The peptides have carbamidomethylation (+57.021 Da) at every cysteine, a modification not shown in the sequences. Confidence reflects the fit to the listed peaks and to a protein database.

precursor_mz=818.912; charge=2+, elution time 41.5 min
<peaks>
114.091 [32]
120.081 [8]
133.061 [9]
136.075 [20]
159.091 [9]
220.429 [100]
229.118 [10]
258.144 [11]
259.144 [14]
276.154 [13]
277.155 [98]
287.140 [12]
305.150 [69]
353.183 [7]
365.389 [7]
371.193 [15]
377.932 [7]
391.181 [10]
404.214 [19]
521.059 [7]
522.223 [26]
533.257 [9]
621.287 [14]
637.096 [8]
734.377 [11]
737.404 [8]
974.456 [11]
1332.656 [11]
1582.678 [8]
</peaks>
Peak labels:
a2	277.16
b2	305.15
a1	114.09
y4	522.22
immonium Y	136.08
b3	404.21
int. ELQ	371.19
y5	621.29
y2	276.15
b2-H2O	287.14
y6	734.38
y11	1332.66
y2-H2O	258.14
y8-NH3	974.46
y3	391.18
int. VE	229.12
b4	533.26
int. ELQ-H2O	353.18
Candidates, best first:
1) (+42.01)-VYVELQELVMDEK	fairly confident, 85%
Modifications: acetylation on the N-terminus; Formula: C73H117N15O25S; Calculated mass: 1635.8066 Da; Intensity explained: 68%; Cleavages seen: 8 of 12; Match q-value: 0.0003

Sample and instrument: Peptides were produced with trypsin as the protease. MS instrument: Q Exactive HF | fragmentation: HCD.